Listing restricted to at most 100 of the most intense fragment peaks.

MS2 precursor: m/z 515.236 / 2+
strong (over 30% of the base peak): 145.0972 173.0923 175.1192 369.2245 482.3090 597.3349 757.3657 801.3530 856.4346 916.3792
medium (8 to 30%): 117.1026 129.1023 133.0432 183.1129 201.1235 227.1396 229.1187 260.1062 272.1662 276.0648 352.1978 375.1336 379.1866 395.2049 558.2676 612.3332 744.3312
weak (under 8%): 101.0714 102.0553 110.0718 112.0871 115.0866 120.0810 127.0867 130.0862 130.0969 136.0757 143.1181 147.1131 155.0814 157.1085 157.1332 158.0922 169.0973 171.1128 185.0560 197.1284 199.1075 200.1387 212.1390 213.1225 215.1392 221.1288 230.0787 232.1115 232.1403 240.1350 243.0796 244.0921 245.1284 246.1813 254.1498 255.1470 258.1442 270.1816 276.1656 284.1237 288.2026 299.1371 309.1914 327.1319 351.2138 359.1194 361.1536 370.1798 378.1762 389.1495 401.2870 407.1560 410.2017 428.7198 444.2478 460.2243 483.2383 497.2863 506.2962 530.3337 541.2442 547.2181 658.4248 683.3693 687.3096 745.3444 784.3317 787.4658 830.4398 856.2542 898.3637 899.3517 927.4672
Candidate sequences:
#1 LDGGEYYGR, probability 99%
Mods: none; Calculated monoisotopic mass: 1028.4563 Da; Share of listed intensity explained: 23%; Observed mass: 1028.457 Da
Ion assignments:
ion	m/z
y1 +R	175.1192
y2 +G	232.1403
y3 +Y	395.2049
y4 +Y	558.2676
y5 +E	687.3096
y6 +G	744.3312
y7 +G	801.3530
y8 +D	916.3792
b2 +LD	229.1187
y1-18	157.1085
y1-17	158.0922
y3-17	378.1762
y4-17	541.2442
y7-17	784.3317
y8-18	898.3637
y8-17	899.3517
a2	201.1235
a3	258.1442
DGG internal	230.0787
GGE internal	244.0921
DGGE internal	359.1194
GGEY internal	407.1560
immonium E	102.0553
immonium R-17	112.0871
immonium Y	136.0757
Probable co-eluting peptide: TAVC[Carbamidomethyl]DIPPR (2+), giving b2 173.0923, y3 369.2245, y4 482.3090, b5 547.2181, y5 597.3349, y6 757.3657, y7 856.4346, y8 927.4672

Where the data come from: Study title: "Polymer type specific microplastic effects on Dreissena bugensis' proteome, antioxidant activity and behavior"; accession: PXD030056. Material from Dreissena rostriformis bugensis was analysed. Conditions of this sample: material: digestive gland. The peptides come from proteins digested with trypsin. The measurements were made on Q Exactive HF-X.